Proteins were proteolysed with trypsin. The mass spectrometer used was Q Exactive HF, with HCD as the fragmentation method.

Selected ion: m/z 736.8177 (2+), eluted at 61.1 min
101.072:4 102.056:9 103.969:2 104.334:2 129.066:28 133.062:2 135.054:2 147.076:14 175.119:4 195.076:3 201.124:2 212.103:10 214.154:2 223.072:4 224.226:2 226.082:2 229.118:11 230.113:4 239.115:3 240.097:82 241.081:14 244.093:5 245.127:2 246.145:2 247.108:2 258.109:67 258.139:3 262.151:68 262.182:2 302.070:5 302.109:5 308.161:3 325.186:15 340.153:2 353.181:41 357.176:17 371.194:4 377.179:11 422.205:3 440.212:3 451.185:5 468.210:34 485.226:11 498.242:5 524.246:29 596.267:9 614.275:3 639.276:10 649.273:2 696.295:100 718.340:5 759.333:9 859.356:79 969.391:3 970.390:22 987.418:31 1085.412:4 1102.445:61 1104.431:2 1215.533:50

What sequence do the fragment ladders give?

In neutral form, the 2+ precursor at m/z 736.8177 has a mass of 1471.621 Da.

y series, read from the C-terminus, starting from water plus a proton (19.018):
y1 175.119: +156.101 = R
y2 262.151: +87.032 = S
y3 377.179: +115.028 = D
y4 524.246: +147.067 = F
y5 639.276: +115.030 = D
y6 696.295: +57.019 = G
y7 859.356: +163.061 = Y
y8 987.418: +128.062 = Q
y9 1102.445: +115.027 = D
y10 1215.533: +113.088 = L/I
Mass difference, last y ion to MH+: 257.10 = a mass that would fit C(+57.02) + P, or E + Q

b ladder (N-terminus first), start = proton (1.007):
b2 258.109: +257.102 = a mass that would fit A + W, or C(+57.02) + P, or E + Q
b3 371.194: +113.085 = L/I
b5 614.275: +243.081 = a mass that would fit D + Q, or E + N, or G + W

These singly charged ions give only part of the sequence: [257.102 Da]LDQYGDFDSR. Any L could be I.

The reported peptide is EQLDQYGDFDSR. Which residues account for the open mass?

257.102 Da is EQ, whose residues add up to 257.101.
Peptide mass: 1471.622 Da (calculated).

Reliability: almost certain
Fragment annotation: 696.30 y_6; 240.10 b_2-H2O; 859.36 y_7; 262.15 y_2; 258.11 b_2; 1102.45 y_9; 1215.53 y_10; 353.18 b_3-H2O; 468.21 b_4-H2O; 987.42 y_8; 524.25 y_4; 970.39 y_8-NH3; 357.18 QLD internal; 241.08 b_2-NH3; 377.18 y_3; 229.12 LD internal; 639.28 y_5; 759.33 b_6-H2O; 102.06 a_1; 596.27 b_5-H2O; 244.09 DQ internal; 371.19 b_3; 101.07 immonium Q; 1085.41 y_9-NH3; 230.11 a_2; 175.12 y_1; 614.28 b_5; 201.12 LD-CO internal; 245.13 y_2-NH3